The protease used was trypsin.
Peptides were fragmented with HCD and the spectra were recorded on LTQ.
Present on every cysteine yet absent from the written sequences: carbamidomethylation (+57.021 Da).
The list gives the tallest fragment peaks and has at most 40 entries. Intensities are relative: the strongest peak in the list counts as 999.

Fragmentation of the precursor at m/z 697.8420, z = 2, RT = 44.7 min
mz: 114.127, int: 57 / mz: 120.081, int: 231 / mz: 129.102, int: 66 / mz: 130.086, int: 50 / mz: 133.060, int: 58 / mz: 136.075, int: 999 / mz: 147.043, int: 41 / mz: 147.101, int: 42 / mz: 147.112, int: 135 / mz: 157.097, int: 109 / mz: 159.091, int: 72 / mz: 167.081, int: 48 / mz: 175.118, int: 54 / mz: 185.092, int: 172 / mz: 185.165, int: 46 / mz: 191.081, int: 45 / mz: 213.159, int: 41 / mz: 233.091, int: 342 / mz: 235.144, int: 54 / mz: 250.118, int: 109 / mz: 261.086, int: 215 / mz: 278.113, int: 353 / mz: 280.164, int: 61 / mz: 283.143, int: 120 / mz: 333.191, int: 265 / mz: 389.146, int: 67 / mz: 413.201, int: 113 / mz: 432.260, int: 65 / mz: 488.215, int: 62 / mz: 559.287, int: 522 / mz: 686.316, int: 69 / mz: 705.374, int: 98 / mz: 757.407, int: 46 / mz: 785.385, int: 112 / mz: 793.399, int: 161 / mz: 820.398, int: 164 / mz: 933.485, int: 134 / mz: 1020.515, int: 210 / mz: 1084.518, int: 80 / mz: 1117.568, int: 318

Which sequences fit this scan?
{"YNPSIDCLVWK": 0.99}

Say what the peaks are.
ion	m/z
y1-18	129.10
y1-17	130.09
imm(Y)	136.08
y1	147.11
internal PS-28	157.10
imm(W)	159.09
internal PS-18	167.08
internal PS	185.09
internal LV-28	185.17
internal LV	213.16
a2	250.12
b2-17	261.09
b2	278.11
y2	333.19
internal IDC	389.15
internal PSID	413.20
y3	432.26
internal DCLV	488.22
y9^2	559.29
internal PSIDCL	686.32
y5	705.37
y6	820.40
y7	933.49
y8	1020.52
y9	1117.57